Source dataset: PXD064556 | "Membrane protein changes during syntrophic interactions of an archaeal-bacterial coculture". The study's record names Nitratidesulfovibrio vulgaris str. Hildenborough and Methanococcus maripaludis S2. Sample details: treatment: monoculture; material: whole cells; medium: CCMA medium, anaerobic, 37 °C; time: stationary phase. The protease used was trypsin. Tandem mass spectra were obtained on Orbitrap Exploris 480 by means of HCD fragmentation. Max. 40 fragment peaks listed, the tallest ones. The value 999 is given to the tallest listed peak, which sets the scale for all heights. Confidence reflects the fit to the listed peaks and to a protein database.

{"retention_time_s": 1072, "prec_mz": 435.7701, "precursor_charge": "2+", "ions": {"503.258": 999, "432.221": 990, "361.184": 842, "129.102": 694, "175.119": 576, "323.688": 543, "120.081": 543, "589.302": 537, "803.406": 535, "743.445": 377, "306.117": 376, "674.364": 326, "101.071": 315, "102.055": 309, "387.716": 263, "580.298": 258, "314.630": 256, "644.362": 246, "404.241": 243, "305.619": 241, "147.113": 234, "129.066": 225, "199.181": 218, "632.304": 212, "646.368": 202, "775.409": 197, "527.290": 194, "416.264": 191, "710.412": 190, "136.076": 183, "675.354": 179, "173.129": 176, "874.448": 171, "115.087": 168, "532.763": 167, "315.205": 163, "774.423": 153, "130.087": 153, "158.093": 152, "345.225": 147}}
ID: IIEISPAK, probable, 90%
PTMs: none
Molecular formula: C40H71N9O12
Monoisotopic mass: 869.5222 Da
Precursor error: +3.9 ppm
Intensity explained: 15%
Bond coverage: 3 of 7
Source protein: Replication protein A (rpa, Q6LYF9)
Position in protein: 80-87
Order not shown by the fragments: E3-S5, P6-A7
Peak labels: {"y1": 147.113, "y3": 315.205, "y6": 644.362, "y1-H2O": 129.102, "y1-NH3": 130.087, "a2": 199.181, "imm E": 102.055}
Probably co-isolated: GALREFEAAGER/3 at m/z 435.89, with b2 129.066, y1 175.119, y3 361.184, y4 432.221, y5 503.258, b5 527.290, y6 632.304, b6 674.364, b7 803.406